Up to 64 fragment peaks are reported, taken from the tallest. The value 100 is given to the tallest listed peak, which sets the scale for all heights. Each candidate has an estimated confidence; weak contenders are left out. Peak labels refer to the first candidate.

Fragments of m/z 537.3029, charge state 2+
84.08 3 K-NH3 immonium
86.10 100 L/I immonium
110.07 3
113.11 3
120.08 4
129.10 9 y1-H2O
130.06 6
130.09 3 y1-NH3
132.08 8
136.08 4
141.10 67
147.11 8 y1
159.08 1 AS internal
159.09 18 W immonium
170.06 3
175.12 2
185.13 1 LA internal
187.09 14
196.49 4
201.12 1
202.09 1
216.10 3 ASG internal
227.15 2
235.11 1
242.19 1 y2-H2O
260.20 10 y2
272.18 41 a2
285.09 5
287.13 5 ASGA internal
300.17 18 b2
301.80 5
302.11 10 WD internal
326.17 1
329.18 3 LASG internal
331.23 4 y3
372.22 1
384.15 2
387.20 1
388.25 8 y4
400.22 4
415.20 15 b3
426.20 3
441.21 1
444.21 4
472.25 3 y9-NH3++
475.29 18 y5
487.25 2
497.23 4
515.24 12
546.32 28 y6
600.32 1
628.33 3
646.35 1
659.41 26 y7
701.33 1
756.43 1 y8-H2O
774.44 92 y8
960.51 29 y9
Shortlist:
- IWDLASGALK, near certain, 99%
Mods: none | Formula: C50H80N12O14 | Precursor mass error: -0.4 ppm | From protein: Pre-mRNA-splicing factor PRP46 (SMACR_00484, A0A8S9A0X0) | Location: 224-233 | Taxon: Sordaria macrospora | Observed mass: 1072.591 Da

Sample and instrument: This sample is of Sordaria macrospora origin. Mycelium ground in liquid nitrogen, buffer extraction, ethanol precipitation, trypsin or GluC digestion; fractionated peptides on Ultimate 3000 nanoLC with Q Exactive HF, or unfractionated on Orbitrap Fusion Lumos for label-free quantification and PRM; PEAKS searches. Conditions of this sample: strain: R19027 (wild type); genotype: wild type; genome: PRJNA391581; material: mycelium; time: 7 days; medium: BMM liquid medium; method: trypsin digestion, pH 8. Protease used: trypsin.